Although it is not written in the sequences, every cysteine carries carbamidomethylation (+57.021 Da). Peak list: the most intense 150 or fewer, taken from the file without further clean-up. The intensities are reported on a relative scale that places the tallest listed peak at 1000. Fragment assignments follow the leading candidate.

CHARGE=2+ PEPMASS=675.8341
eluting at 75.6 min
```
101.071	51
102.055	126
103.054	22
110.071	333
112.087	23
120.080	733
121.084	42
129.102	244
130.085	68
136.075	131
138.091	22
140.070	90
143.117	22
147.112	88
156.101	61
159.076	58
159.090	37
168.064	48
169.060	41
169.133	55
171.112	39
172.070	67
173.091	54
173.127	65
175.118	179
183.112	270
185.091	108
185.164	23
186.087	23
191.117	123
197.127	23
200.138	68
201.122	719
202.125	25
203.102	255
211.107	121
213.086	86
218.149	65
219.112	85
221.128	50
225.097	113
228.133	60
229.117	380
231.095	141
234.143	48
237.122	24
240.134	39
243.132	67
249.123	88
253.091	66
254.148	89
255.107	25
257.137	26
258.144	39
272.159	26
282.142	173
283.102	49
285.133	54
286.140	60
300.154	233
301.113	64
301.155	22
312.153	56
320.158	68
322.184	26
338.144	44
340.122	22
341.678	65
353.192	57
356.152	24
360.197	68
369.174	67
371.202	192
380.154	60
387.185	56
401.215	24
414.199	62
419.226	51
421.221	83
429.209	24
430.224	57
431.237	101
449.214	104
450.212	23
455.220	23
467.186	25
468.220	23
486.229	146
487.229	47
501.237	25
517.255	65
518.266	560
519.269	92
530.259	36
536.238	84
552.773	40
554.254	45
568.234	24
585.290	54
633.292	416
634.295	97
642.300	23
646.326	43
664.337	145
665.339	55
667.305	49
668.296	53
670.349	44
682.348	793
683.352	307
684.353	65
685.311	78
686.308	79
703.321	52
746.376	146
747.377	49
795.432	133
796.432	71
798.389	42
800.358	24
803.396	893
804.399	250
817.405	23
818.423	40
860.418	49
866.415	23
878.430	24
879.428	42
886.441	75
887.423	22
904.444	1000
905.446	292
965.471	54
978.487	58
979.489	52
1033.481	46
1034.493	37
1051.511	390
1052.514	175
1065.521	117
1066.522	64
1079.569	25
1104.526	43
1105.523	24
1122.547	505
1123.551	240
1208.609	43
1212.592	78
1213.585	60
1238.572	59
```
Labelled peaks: 101.071 [imm Q] | 102.055 [a1] | 112.087 [imm R-NH3] | 120.080 [imm F] | 121.084 [imm F M+1] | 143.117 [int VA-CO] | 159.076 [int TG] | 171.112 [int VA] | 175.118 [y1] | 186.087 [int GQ] | 191.117 [int AF-CO] | 201.122 [a2] | 202.125 [a2 M+1] | 211.107 [b2-H2O] | 219.112 [int AF] | 221.128 [int FT-CO] | 229.117 [b2] | 249.123 [int FT] | 272.159 [a3] | 282.142 [b3-H2O] | 286.140 [int GLD] | 300.154 [b3] | 301.155 [b3 M+1] | 320.158 [int AFT] | 360.197 [y3] | 387.185 [int TGLD] | 419.226 [int VAFT] | 429.209 [b4-H2O] | 431.237 [y4] | 501.237 [y5-NH3] | 517.255 [y10-H2O^2] | 518.266 [y5] | 519.269 [y5 M+1] | 530.259 [b5-H2O] | 552.773 [y11-H2O^2] | 633.292 [y6] | 634.295 [y6 M+1] | 746.376 [y7] | 747.377 [y7 M+1] | 803.396 [y8] | 804.399 [y8 M+1] | 886.441 [y9-H2O] | 887.423 [y9-NH3] | 904.444 [y9] | 905.446 [y9 M+1] | 1051.511 [y10] | 1052.514 [y10 M+1] | 1122.547 [y11] | 1123.551 [y11 M+1]
Best hit: EVAFTGLDSAGQR
ID confidence: 99%
Other possibilities: -
Molecular formula: C57H91N17O21; Calculated mass: 1349.6575 Da; Precursor mass error: -2.9 ppm; Matched intensity: 54%; Cleavages seen: 10 of 12; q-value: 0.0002; Neutral mass: 1349.654 Da

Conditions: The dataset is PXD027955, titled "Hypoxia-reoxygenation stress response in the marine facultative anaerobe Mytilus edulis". The sample is from Mytilus edulis. Conditions of this sample: material: digestive gland mitochondria; extract: phosphoprotein enrichment; treatment: normoxic control. enzyme=trypsin. Measurements were performed with Q Exactive as the instrument.